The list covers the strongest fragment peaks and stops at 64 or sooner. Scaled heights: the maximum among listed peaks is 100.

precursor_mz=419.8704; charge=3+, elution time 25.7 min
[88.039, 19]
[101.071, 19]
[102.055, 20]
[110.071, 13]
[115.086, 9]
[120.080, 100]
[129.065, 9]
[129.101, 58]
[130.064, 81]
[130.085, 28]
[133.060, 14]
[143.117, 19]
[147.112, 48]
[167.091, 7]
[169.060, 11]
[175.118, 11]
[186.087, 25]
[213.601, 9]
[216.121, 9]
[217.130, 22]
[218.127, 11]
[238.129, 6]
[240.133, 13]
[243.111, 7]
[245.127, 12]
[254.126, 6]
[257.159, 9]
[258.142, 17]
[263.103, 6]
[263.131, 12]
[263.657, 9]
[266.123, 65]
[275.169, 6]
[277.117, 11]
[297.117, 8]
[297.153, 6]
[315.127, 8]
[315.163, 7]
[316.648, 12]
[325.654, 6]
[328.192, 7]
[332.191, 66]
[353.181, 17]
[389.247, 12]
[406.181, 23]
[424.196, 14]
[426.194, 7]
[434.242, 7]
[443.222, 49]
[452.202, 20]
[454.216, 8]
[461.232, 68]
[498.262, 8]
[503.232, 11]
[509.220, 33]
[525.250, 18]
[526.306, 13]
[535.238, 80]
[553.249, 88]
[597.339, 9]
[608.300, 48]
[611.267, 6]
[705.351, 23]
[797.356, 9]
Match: [Carbamidomethyl]-AHWTPFEGQK [75%]; AH[Carbamidomethyl]WTPFEGQK [15%]
The fragments leave the site open.
Protein: Multifunctional protein CAD (CAD, P27708) | Location: 1769-1778 | Precursor neutral mass: 1256.589 Da
Ions assigned for the first candidate:
* 120.080 = Imm-F
* 553.249 = b4
* 535.238 = b4-H2O
* 461.232 = y4
* 332.191 = y3
* 266.123 = b2
* 129.101 = y1-H2O
* 443.222 = y4-H2O
* 608.300 = y5
* 147.112 = y1
* 130.085 = y1-NH3
* 186.087 = internal GQ
* 705.351 = y6
* 217.130 = internal PF-CO
* 102.055 = Imm-E
* 452.202 = b3
* 101.071 = a1
* 525.250 = a4
* 353.181 = y6++
* 258.142 = y2-NH3
* 110.071 = Imm-H
* 245.127 = internal PF
* 316.648 = b5-H2O++
* 277.117 = internal FE
* 129.065 = b1
* 257.159 = y2-H2O
* 315.127 = internal EGQ
* 297.117 = internal EGQ-H2O
* 315.163 = y3-NH3
* 275.169 = y2
* 238.129 = a2
* 325.654 = b5++

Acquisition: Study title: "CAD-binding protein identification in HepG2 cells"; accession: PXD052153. The sample originates from Homo sapiens. Recorded for this sample: strain: HepG2; material: cell lysate; genotype: stable expression of FLAG-tagged CAD; treatment: pull-down with bait FLAG-CAD; extract: anti-FLAG M2 affinity purification, on-bead tryptic digest. The sample was digested using trypsin. Data were collected with HCD fragmentation on Q Exactive.